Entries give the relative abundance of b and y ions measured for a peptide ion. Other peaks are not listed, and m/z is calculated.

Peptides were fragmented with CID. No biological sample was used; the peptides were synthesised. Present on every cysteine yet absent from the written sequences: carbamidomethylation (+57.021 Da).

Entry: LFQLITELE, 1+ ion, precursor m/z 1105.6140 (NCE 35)
389.218 2 b3
502.302 6 b4
604.319 2 y5
615.386 14 b5
716.434 8 b6
717.403 7 y6
845.461 56 y7
958.561 100 b8
992.530 1 y8

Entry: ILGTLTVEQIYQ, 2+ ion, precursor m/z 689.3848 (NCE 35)
227.175 3 b2
284.197 1 b3
310.140 39 y2
385.245 4 b4
423.224 4 y3
498.329 9 b5
551.282 23 y4
599.376 19 b6
680.325 100 y5
698.445 8 b7
779.393 15 y6
827.487 15 b8
880.441 19 y7
955.546 12 b9
993.525 2 y8
1068.630 51 b10
1094.573 2 y9
1231.693 56 b11

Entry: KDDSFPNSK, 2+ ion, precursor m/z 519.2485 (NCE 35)
223.124 3 y4^2
234.145 40 y2
244.129 6 b2
296.658 3 y5^2
340.174 3 y6^2
345.658 11 b6^2
348.188 6 y3
359.156 20 b3
397.688 3 y7^2
402.680 6 b7^2
445.241 51 y4
446.188 23 b4
455.201 26 y8^2
592.309 17 y5
593.257 37 b5
679.341 29 y6
690.309 9 b6
794.368 31 y7
804.352 6 b7
891.384 17 b8
909.395 100 y8

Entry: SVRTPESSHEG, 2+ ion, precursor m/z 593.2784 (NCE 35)
187.108 2 b2
342.141 7 y3
343.209 4 b3
429.173 2 y4
444.257 4 b4
491.241 39 b9^2
500.228 3 y9^2
516.205 6 y5
555.762 100 b10^2
670.352 13 b6
742.300 4 y7
757.384 6 b7
843.348 5 y8
844.416 21 b8
981.475 8 b9
999.449 2 y9

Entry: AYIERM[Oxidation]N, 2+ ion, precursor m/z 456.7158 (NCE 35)
235.108 52 b2
280.096 3 y2
339.666 45 y5^2
348.192 17 b3
390.689 2 b6^2
421.197 12 y6^2
436.197 16 y3
477.234 5 b4
565.240 56 y4
633.336 5 b5
678.324 100 y5
780.371 7 b6

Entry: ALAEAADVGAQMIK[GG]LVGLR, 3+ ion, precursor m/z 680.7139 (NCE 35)
256.166 4 b3
345.224 7 y3
385.208 3 b4
400.261 2 y6^2
444.293 4 y4
456.245 5 b5
456.803 2 y7^2
522.323 3 y8^2
527.282 3 b6
557.377 4 y5
586.353 1 y9^2
621.871 3 y10^2
642.309 3 b7
650.382 19 y11^2
699.916 9 y12^2
741.378 4 b8
742.382 3 b14^2
757.430 13 y13^2
792.948 46 y14^2
798.399 2 b9
799.515 4 y6
828.467 26 y15^2
848.459 2 b16^2
892.988 38 y16^2
928.507 100 y17^2
997.495 1 b11
1241.620 2 b13

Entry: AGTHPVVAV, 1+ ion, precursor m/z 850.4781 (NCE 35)
367.172 21 b4
387.260 2 y4
464.225 3 b5
484.313 24 y5
563.294 33 b6
621.372 9 y6
662.362 81 b7
722.420 5 y7
733.399 100 b8
779.441 2 y8